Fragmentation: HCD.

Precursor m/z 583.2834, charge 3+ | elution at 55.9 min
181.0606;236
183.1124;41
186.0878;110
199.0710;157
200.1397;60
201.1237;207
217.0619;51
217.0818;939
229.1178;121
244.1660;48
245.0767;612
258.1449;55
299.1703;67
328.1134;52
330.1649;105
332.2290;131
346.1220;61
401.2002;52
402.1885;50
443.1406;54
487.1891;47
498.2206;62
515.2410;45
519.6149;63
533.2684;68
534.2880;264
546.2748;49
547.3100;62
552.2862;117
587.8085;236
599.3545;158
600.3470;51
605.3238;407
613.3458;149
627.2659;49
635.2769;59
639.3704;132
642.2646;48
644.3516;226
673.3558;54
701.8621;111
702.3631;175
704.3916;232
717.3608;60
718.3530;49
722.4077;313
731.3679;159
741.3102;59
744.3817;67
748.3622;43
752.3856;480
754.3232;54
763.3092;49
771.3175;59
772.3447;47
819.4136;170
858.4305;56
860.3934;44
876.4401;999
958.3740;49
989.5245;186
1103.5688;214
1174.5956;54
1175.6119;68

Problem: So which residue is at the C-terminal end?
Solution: Lysine, symbol K.

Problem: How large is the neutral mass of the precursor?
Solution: The value is 1746.828 Da, the product of (m/z − 1.00728) and 3.

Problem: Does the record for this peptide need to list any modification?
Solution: No, none to report.

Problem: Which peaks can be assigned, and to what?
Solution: 332.23 (y3), 534.29 (y5), 605.32 (y6), 704.39 (y7), 819.41 (y8), 876.44 (y9), 989.52 (y10), 1103.57 (y11), 552.29 (y11²⁺), 1174.60 (y12), 587.81 (y12²⁺), 644.35 (y13²⁺), 701.86 (y14²⁺), 752.39 (y15²⁺), 245.08 (b2), 346.12 (b3), 858.43 (y9-H2O), 328.11 (b3-H2O), 443.14 (b4-H2O), 627.27 (b6-H2O), 741.31 (b7-H2O), 217.08 (a2), 186.09 (int(AN)), 201.12 (int(DL-CO)), 229.12 (int(DL)), 258.14 (int(VAS)), 299.17 (int(LAN)), 330.16 (int(TDL)), 401.20 (int(TDLA)), 702.36 (y14²⁺ M+1)

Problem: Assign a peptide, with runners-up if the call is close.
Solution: DETDLANLGDVASDGKK
Reliability: 99%
Next best: none in contention

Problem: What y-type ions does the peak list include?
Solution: y3, y5, y6, y7, y8, y9, y10, y11, y12, y13, y14 and y15.